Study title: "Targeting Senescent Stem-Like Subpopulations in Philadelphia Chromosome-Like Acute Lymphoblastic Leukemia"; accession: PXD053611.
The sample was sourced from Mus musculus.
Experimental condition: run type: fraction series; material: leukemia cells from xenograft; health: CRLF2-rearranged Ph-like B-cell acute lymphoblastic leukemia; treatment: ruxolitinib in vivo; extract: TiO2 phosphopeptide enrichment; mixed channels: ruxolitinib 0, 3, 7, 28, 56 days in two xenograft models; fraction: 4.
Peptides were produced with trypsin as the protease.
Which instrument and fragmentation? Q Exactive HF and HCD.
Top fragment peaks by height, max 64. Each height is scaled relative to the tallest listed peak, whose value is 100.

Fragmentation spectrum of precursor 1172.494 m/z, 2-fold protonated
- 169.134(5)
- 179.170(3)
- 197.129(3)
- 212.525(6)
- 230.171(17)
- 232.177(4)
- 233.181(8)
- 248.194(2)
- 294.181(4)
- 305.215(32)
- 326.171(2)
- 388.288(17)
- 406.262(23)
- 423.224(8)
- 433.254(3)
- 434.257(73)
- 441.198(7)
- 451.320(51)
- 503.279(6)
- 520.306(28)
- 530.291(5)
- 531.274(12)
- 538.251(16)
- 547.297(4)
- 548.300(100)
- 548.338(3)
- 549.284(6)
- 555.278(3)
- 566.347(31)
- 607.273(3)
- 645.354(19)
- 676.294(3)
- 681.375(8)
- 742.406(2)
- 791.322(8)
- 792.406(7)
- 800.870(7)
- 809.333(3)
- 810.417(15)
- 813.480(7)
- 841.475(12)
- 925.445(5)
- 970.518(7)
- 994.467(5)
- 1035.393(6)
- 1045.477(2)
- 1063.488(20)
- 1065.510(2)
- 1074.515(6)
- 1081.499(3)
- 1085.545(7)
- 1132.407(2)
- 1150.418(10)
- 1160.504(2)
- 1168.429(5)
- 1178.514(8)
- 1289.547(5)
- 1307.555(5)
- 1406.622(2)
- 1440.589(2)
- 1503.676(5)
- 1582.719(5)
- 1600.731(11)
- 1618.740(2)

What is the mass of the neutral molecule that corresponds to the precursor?
2342.973 Da, from (m/z − 1.00728) × 2.

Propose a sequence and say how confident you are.
[TMTpro]-ENPPVEDS[Phospho]S[Phospho]DEDDK[TMTpro] (0.99)

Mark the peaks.
  451.320 y(1)
  566.347 y(2)
  681.375 y(3)
  810.417 y(4)
  925.445 y(5)
  434.257 b(1)
  548.300 b(2)
  645.354 b(3)
  742.406 b(4)
  841.475 b(5)
  970.518 b(6)
  1085.545 b(7)
  548.338 y(2)-H2O
  792.406 y(4)-H2O
  994.467 y(6)-H3PO4
  530.291 b(2)-H2O
  531.274 b(2)-NH3
  406.262 a(1)
  520.306 a(2)
  813.480 a(5)
  169.134 PV-CO internal
  197.129 PV internal
  294.181 PPV internal
  326.171 PVE internal
  423.224 PPVE internal
  441.198 PVED internal
  538.251 PPVED internal
  305.215 whole tag

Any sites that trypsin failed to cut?
None present.

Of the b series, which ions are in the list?
b1, b2, b3, b4, b5, b6 and b7.